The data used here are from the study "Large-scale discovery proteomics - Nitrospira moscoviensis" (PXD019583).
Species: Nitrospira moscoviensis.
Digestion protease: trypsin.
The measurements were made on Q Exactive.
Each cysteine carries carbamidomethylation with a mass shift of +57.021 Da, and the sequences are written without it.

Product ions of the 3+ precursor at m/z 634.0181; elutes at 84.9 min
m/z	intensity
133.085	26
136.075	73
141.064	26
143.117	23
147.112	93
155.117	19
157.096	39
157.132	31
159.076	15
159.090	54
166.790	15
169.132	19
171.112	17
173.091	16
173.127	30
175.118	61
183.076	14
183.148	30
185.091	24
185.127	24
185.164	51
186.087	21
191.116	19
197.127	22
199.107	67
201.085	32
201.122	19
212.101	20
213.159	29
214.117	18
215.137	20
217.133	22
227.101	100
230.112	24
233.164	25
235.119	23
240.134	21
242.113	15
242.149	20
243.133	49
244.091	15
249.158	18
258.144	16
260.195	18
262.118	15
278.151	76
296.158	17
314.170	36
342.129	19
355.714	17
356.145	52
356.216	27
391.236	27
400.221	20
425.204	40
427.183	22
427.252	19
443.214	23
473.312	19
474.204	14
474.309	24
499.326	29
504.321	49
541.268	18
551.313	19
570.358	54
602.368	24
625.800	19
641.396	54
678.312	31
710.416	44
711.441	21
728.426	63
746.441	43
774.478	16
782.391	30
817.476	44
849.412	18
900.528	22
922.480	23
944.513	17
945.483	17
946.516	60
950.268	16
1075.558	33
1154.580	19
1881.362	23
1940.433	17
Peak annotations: y1 +K = 147.112, y2 +M = 278.151, y3 +I = 391.236, y4 +L = 504.321, y6 +IE = 746.441, y7 +A = 817.476, y8 +E = 946.516, y9 +E = 1075.558, b5 = 499.326, b6 +A = 570.358, b7 +A = 641.396, b8 +S = 728.426, b12 = 1154.580, b8-H2O = 710.416, b8-H2O²⁺ = 355.714, int SAA-H2O = 212.101, int AAA = 214.117, int SAA = 230.112, int VSA-H2O = 240.134, int VSA = 258.144, int EAI-H2O = 296.158, int EAI = 314.170, int PEE = 356.145, int IEL = 356.216, int PEEA = 427.183, int AIEL = 427.252, int EEAI = 443.214
Top candidate: KLVSAAASPEEAIELIMK, 99%
Modifications: none
Monoisotopic mass: 1899.0387 Da
Error: -3.3 ppm
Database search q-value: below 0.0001
From protein: Cytochrome (NITMOv2_4827, A0A0K2GJR4)
Position in protein: 141-158
Species: Nitrospira moscoviensis
Neutral mass: 1899.032 Da
Order not shown by the fragments: K1-A5, I13-E14